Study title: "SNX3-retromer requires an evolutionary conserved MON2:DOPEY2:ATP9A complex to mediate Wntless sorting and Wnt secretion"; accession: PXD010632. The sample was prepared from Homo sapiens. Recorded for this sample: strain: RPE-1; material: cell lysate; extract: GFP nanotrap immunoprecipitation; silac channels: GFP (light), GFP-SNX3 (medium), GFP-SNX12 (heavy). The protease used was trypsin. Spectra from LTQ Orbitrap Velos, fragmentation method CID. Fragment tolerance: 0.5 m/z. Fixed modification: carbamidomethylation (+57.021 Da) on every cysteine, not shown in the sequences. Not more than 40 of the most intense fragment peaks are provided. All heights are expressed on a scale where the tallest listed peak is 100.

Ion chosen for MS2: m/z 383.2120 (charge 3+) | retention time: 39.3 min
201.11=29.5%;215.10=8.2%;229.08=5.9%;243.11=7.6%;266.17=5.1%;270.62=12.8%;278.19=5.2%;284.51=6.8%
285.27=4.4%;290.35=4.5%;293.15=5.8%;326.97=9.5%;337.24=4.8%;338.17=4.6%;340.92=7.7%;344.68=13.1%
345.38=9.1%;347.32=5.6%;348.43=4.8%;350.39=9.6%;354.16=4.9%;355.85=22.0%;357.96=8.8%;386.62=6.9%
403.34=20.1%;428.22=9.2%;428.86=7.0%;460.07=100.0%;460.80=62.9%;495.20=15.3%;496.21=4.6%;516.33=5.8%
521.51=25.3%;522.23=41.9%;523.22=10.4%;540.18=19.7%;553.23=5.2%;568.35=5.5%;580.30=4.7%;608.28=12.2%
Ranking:
1) DLM[+15.9949]GFGTK[+4.0251]PR[+6.0201] (98%)
PTMs: oxidation on M3, a SILAC label on K8 and a heavy SILAC label on R10; Elemental formula: C43[13C]6H76[2H]4N14O15S; Monoisotopic mass: 1146.6101 Da; Organism: Homo sapiens; Order not shown by the fragments: D1-L2, M3-F5, G6-K8, P9-R10
Peak labels:
- 201.11: a2
- 229.08: b2
- 278.19: y2
- 460.07: y8^2+
- 568.35: y5
- 580.30: b5